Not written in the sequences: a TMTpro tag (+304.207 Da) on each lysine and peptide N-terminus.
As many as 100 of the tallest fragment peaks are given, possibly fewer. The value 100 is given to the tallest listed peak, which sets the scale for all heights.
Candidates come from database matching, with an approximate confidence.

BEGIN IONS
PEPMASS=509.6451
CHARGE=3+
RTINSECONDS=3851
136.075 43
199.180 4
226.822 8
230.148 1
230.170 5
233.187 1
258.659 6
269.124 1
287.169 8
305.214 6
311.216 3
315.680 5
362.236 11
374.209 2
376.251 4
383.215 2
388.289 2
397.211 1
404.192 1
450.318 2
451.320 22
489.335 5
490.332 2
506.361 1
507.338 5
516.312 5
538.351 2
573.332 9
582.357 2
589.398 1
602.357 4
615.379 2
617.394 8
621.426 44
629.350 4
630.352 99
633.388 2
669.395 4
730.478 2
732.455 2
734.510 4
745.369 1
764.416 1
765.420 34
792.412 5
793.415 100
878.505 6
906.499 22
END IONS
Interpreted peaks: [(136.075, "Y immonium"), (269.124, "PGGG internal"), (305.214, "intact tag"), (311.216, "y3++"), (362.236, "b1+"), (451.320, "y1+"), (490.332, "y2-H2O+"), (516.312, "b3+"), (573.332, "b4+"), (602.357, "a5+"), (621.426, "y3+"), (630.352, "b5+"), (734.510, "y4+"), (765.420, "a6+"), (793.415, "b6+"), (878.505, "a7+"), (906.499, "b7+")]
Best hit: GPGGGYLLGK (prob. 99%)
Mods: only the fixed ones
Formula: C58[13C]14H117N13[15N]4O18
Precursor error: +1.4 ppm
Intensity explained: 81%
Cleavages seen: 7 of 9
Precursor neutral mass: 1525.913 Da

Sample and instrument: Enzymatic digestion was performed using trypsin. MS used: Orbitrap Fusion Lumos.